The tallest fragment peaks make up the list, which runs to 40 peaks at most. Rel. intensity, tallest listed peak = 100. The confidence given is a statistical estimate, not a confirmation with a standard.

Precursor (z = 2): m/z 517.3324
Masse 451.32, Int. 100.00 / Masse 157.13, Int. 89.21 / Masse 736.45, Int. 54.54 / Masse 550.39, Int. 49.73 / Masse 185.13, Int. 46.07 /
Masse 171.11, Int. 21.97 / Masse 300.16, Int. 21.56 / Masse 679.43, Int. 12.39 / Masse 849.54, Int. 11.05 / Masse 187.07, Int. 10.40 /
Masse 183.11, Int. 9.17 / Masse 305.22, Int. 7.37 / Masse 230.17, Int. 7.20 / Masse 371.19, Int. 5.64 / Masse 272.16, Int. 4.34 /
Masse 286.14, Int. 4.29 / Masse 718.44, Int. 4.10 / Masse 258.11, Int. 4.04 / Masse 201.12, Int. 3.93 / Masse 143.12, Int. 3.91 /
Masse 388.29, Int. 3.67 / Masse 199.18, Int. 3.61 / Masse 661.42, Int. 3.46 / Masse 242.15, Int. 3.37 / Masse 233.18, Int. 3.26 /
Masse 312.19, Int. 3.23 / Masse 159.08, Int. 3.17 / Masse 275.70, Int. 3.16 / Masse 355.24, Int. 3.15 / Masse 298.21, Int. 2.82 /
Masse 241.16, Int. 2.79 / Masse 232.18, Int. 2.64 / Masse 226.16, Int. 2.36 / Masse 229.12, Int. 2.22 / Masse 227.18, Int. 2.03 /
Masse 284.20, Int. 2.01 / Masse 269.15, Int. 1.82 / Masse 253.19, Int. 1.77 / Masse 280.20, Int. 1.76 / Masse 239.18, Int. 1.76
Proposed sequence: (+42.01)-ASVLGIK(+304.21) (prob. 85%)
Mods: acetylation on the N-terminus and a TMTpro tag on K7 | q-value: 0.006 | From protein: Transmembrane 9 superfamily member (Tm9sf4, Q6IR25) | Location: 2-8 | Protein's organism: Mus musculus | Order taken from the database: A1-V3, L4-I6
Marked peaks:
451.32,y1
300.16,b3
272.16,a3
284.20,internal LGI
305.22,intact tag

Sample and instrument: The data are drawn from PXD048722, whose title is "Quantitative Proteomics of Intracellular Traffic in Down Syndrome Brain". The biological source of the sample is Mus musculus. The sample: strain: Ts65Dn x B6C3F1 offspring; material: cerebral cortex synaptic fraction; extract: Triton-insoluble synaptic fraction. The peptides result from digestion with trypsin. Tandem mass spectra were obtained on Orbitrap Fusion.